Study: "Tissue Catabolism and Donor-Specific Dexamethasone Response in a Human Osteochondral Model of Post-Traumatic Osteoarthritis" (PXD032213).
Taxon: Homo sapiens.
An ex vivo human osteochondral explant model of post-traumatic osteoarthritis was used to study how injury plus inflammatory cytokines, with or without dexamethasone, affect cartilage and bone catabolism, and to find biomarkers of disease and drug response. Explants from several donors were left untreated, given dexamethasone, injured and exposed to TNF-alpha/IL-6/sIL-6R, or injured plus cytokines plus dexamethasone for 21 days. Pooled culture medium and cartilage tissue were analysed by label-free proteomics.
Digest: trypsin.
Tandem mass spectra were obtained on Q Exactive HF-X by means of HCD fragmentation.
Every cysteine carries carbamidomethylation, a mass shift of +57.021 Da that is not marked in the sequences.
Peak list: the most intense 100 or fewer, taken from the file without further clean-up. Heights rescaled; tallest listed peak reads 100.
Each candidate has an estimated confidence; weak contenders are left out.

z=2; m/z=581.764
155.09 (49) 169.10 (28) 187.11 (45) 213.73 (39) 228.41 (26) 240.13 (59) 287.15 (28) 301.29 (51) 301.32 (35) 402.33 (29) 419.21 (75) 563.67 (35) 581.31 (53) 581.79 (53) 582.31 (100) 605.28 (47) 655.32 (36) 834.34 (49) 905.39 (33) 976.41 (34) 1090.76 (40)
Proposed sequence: VSAADNGEPM(ox)R (prob. 99%)
Elemental formula: C45H75N15O19S; Share of listed intensity explained: 43%; Protein match: Cartilage intermediate layer protein 1 (CILP, O75339); Location: 496-506; Observed mass: 1161.513 Da; Stretches of unproven order: V1-S2, D5-N6, G7-E8, P9-R11
Marked peaks:
- b2-H2O, 169.10
- b2, 187.11
- b3-H2O, 240.13
- y3, 419.21
- y5, 605.28
- y6-CH4SO, 655.32
- y7, 834.34
- y8, 905.39
- y9, 976.41